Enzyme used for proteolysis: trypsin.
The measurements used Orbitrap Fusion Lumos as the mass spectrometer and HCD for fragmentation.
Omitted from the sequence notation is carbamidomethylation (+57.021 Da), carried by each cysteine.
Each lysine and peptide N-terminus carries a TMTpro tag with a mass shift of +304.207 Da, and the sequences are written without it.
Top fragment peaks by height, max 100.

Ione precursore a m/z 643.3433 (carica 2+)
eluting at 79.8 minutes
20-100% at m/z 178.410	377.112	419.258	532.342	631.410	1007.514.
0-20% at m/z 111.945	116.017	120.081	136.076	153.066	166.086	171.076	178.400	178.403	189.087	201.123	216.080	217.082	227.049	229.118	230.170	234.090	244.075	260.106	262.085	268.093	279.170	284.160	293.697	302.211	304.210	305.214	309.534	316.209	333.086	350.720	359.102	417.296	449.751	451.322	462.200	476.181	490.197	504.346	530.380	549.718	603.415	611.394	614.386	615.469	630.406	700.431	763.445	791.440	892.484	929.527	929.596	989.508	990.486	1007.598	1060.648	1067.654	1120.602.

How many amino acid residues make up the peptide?
Peptide length = 8 residues.

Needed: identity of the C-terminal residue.
Phenylalanine (F)

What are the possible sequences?
NLVCTDLF 99%

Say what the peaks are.
166.086 → y1 +F
279.170 → y2 +L
419.258 → b1 +N
532.342 → b2 +L
631.410 → b3 +V
791.440 → b4 +C
892.484 → b5 +T
1007.514 → b6 +D
1120.602 → b7 +L
614.386 → b3-17
989.508 → b6-18
990.486 → b6-17
504.346 → a2
603.415 → a3
763.445 → a4
189.087 → int. TD-28
201.123 → int. DL-28
217.082 → int. TD
229.118 → int. DL
234.090 → int. CT-28
244.075 → int. CT-18
260.106 → int. VC
262.085 → int. CT
359.102 → int. CTD-18
377.112 → int. CTD
476.181 → int. VCTD
490.197 → int. CTDL
120.081 → imm(F)
305.214 → whole tag

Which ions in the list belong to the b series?
b1, b2, b3, b4, b5, b6 and b7.